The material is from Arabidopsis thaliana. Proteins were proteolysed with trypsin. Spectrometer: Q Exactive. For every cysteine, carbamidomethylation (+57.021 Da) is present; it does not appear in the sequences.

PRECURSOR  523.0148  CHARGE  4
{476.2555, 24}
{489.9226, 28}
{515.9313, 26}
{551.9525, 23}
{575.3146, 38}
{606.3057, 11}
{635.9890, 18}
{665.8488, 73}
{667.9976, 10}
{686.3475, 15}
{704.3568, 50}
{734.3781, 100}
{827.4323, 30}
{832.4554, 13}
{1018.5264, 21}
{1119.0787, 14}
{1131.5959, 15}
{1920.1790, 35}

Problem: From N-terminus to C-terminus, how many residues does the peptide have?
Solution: It contains 20 residues.

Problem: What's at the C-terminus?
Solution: Arginine [R].

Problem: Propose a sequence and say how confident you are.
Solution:
1. ANSYSVHGAALGEKEVEATR | near certain

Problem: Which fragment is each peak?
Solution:
| m/z | ion |
|---|---|
| 734.3781 | y14^2+ |
| 665.8488 | y13^2+ |
| 704.3568 | y6 |
| 575.3146 | y5 |
| 827.4323 | y16^2+ |
| 489.9226 | y14^3+ |
| 476.2555 | y4 |
| 551.9525 | y16^3+ |
| 1018.5264 | y9 |
| 1131.5959 | y10 |
| 686.3475 | y6-H2O |
| 832.4554 | y7 |
| 606.3057 | y17^3+ |